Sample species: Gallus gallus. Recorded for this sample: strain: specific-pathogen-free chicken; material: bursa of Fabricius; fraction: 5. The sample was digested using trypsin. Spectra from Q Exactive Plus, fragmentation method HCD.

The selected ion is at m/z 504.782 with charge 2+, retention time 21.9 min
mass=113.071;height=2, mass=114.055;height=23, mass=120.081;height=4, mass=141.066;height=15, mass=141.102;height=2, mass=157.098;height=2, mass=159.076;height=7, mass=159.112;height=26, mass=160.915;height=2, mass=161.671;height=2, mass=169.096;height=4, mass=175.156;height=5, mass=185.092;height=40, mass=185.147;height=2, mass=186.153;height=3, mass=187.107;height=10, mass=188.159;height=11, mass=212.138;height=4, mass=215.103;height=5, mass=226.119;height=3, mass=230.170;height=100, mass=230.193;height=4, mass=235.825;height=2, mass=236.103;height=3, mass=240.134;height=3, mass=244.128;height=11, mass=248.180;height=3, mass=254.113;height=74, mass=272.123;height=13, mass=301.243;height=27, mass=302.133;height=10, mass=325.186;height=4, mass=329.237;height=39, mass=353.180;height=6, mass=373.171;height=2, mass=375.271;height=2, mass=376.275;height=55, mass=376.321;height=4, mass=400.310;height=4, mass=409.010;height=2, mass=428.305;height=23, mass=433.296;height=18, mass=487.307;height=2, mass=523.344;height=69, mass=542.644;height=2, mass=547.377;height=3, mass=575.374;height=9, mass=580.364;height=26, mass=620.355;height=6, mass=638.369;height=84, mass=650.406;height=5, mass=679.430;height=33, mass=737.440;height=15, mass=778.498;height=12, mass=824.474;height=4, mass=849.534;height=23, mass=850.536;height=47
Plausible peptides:
#1 (ac)-AASVDFK(tmt) (prob. 0.99)
PTMs: acetylation on the N-terminus and a TMT 6/10/11-plex tag on K7
Elemental formula: C43[13C]4H74N9[15N]O14
Calculated mass: 1007.5491 Da
Bond coverage: 6 of 6
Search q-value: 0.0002
Taxon: Gallus gallus
Matched peaks: 114.055 b1+ | 120.081 F immonium | 141.066 internal AS-H2O | 157.098 a2+ | 159.076 internal AS | 159.112 internal SV-CO | 169.096 internal SV-H2O | 185.092 b2+ | 187.107 internal SV | 215.103 internal VD | 230.170 whole tag | 244.128 a3+ | 254.113 b3-H2O+ | 272.123 b3+ | 302.133 internal SVD | 353.180 b4-H2O+ | 373.171 internal ASVD | 376.275 y1+ | 523.344 y2+ | 620.355 y3-H2O+ | 638.369 y3+ | 737.440 y4+ | 824.474 y5+